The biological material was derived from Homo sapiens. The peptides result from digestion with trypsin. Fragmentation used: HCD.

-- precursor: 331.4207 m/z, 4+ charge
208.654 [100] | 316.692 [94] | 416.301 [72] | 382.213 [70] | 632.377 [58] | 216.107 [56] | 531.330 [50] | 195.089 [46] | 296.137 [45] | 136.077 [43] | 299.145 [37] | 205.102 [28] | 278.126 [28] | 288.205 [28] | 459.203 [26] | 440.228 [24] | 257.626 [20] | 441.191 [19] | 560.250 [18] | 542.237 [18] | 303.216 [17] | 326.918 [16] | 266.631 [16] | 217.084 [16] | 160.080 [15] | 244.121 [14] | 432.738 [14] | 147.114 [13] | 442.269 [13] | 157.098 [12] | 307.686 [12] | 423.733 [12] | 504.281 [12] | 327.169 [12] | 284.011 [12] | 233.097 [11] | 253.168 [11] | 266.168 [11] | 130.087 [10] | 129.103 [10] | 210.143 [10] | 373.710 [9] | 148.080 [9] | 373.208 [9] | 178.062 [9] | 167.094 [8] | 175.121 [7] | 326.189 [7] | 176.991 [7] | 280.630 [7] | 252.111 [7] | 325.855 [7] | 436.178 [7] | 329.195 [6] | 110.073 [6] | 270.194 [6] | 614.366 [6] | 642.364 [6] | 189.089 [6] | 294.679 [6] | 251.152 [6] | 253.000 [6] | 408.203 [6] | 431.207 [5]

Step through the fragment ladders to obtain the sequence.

The neutral mass calculated from the precursor m/z 331.4207 and charge 4+ is 1321.654 Da.

We read the y series from the C-terminus, starting from water plus a proton (19.018):
y1 147.114: +128.096 = K
y2 303.216: +156.102 = R
y3 416.301: +113.085 = L/I
y4 531.330: +115.029 = D
y5 632.377: +101.047 = T
Taking the last y ion from MH+ leaves 690.28 = a gap that this step does not resolve

The b series goes from the N-terminus, and its starting value is a proton (1.007):
b2 195.089: +194.082 = a gap that may be G + H (this step gives no order)
b3 296.137: +101.048 = T
b4 459.203: +163.066 = Y
b5 560.250: +101.047 = T

From b 560.250, y 632.377 and the neutral mass: 131.04 = M

Reading, N- to C-terminus: (194.082 Da)TYTMTDLRK (unresolved stretches are given as masses). L is written for L/I.

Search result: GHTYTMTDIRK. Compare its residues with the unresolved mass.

194.082 Da is GH, whose residues add up to 194.080.
Its calculated mass is 1321.645 Da, and the precursor gives 1321.654.

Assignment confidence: 0.99
Ions assigned: 147.114 y1; 303.216 y2; 416.301 y3; 208.654 y3^2+; 531.330 y4; 266.168 y4^2+; 632.377 y5; 316.692 y5^2+; 382.213 y6^2+; 432.738 y7^2+; 195.089 b2; 296.137 b3; 459.203 b4; 560.250 b5; 280.630 b5^2+; 129.103 y1-H2O; 130.087 y1-NH3; 614.366 y5-H2O; 307.686 y5-H2O^2+; 373.208 y6-H2O^2+; 423.733 y7-H2O^2+; 278.126 b3-H2O; 441.191 b4-H2O; 542.237 b5-H2O; 167.094 a2; 431.207 a4; 326.918 precursor-H2O^4+; 189.089 int(TD-CO); 205.102 int(TM-CO); 217.084 int(TD); 233.097 int(TM); 270.194 int(IR); 110.073 H immonium; 136.077 Y immonium; 327.169 precursor-H2O^4+ isotope